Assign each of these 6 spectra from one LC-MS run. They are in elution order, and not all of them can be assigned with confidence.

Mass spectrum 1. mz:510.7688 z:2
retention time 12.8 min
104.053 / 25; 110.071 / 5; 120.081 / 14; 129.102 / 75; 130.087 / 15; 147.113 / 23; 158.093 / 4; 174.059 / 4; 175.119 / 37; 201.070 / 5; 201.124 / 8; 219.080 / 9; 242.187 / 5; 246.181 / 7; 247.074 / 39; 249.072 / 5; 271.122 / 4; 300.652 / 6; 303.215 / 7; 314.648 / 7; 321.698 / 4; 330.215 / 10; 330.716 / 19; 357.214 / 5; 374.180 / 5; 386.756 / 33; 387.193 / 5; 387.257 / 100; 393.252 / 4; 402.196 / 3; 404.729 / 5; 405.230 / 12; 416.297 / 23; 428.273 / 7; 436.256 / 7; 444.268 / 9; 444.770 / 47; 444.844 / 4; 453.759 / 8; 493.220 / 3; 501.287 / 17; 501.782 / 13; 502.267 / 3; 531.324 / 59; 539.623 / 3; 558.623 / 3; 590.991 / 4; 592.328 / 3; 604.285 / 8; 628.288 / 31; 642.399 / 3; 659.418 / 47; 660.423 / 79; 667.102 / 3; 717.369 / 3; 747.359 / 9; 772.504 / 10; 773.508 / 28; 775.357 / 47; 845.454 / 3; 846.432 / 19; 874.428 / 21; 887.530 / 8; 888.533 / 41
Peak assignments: 104.053 imm M, 120.081 imm F, 129.102 y1-H2O, 130.087 y1-NH3, 147.113 y1, 246.181 y2, 271.122 b2-NH3, 314.648 b5²⁺, 393.252 y3, 402.196 b3, 628.288 b5, 747.359 a6, 775.357 b6, 846.432 a7, 874.428 b7
Potential peptides:
1. MRNPEFVK (0.45)
Likely also present: MDIKDIKR (2+), giving 175.119 y1, 247.074 b2, 303.215 y2, 416.297 y3, 531.324 y4, 659.418 y5, 772.504 y6, 887.530 y7

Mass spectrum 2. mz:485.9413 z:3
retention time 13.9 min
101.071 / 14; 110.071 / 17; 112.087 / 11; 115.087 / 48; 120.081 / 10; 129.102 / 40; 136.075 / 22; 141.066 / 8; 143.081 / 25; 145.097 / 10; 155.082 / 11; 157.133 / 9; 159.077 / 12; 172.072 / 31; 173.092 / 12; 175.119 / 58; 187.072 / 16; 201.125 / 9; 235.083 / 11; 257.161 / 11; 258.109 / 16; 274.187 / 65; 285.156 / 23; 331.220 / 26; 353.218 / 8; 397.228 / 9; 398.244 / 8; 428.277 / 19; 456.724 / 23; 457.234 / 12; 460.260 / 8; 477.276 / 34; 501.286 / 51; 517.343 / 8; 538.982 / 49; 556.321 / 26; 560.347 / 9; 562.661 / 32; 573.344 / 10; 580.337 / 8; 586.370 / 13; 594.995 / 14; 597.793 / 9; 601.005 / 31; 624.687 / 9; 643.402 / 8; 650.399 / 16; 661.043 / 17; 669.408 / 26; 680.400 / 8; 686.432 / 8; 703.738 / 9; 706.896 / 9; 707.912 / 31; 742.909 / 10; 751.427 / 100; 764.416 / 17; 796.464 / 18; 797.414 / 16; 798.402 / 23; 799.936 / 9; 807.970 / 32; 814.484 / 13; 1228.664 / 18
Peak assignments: -
Potential peptides: unidentified
A peptide near this m/z would explain some peaks: GNIILERR (2+), giving 172.072 b2, 175.119 y1, 285.156 b3, 331.220 y2, 460.260 y3, 573.344 y4, 686.432 y5, 796.464 b7

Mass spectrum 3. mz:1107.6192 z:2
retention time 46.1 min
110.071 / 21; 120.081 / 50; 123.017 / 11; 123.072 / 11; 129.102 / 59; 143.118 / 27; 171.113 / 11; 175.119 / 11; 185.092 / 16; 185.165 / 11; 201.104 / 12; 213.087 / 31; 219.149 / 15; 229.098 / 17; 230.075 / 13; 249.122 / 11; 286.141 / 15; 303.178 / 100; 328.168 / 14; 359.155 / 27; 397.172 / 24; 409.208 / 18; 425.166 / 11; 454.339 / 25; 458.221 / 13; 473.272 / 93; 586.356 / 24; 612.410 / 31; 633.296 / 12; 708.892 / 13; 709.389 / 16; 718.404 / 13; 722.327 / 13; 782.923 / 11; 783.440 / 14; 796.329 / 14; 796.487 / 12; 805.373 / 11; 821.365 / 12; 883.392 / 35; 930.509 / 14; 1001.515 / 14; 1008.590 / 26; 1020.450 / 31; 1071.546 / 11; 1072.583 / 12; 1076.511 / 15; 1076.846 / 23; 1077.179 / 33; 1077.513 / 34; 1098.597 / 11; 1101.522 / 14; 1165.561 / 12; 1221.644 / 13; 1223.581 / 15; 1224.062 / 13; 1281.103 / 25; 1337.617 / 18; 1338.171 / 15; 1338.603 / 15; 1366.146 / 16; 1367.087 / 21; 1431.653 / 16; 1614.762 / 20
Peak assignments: -
Potential peptides: unassigned

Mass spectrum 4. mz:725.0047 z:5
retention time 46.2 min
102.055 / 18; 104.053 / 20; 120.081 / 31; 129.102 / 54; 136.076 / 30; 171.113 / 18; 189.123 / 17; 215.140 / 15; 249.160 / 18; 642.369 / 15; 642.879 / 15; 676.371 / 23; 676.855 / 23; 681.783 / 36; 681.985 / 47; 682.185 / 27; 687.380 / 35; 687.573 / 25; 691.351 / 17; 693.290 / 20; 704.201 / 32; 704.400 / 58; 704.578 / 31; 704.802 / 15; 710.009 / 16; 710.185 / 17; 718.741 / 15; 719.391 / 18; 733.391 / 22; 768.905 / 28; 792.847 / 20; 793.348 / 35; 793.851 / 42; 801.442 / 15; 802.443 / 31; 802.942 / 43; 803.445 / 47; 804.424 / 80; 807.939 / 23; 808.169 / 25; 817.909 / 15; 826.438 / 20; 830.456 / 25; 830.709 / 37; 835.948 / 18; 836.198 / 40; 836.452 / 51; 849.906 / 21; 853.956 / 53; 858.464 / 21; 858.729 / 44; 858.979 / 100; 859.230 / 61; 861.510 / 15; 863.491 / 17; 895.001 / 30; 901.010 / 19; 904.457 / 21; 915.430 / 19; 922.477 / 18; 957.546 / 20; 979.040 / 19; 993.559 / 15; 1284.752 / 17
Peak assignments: -
Potential peptides: unknown

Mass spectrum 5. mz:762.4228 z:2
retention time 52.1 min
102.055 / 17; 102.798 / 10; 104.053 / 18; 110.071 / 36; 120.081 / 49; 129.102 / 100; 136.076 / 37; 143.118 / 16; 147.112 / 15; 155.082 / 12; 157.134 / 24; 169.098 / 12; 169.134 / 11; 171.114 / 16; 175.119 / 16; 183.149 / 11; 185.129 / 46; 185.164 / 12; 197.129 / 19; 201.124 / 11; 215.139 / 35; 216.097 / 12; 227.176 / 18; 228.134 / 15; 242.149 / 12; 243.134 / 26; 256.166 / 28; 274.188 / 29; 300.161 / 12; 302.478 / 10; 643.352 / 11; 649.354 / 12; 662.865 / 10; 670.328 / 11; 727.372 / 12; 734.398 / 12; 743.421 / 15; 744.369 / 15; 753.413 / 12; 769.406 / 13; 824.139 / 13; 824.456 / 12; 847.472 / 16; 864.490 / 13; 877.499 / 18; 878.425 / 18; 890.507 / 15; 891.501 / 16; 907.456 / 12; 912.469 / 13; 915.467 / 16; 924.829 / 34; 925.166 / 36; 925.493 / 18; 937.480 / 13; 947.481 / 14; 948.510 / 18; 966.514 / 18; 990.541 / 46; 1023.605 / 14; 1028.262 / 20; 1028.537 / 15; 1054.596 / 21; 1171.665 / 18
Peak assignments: -
Potential peptides: no confident match

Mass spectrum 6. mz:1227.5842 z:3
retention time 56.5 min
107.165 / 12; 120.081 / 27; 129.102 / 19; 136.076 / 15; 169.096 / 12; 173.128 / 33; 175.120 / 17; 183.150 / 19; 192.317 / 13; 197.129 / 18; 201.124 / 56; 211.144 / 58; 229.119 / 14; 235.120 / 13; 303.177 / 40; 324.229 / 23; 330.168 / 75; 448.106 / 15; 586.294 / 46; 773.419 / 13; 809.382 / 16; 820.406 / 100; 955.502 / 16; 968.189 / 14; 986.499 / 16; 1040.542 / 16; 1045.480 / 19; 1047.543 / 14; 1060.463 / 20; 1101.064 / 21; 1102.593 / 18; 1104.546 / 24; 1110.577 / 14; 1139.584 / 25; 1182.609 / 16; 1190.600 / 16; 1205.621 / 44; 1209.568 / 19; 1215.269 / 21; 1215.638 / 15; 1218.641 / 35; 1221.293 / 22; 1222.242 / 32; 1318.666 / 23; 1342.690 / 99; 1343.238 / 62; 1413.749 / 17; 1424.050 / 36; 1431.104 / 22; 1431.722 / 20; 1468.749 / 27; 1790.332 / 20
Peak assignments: -
Potential peptides: no confident match

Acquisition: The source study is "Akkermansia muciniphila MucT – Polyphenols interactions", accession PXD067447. Origin (species): Akkermansia muciniphila ATCC BAA-835. Sample details: strain: MucT (ATCC BAA-835); material: cells; medium: basal medium; treatment: vehicle control; time: 12 h. The protein sample was treated with trypsin for digestion. Acquired on Orbitrap Exploris 480 with HCD.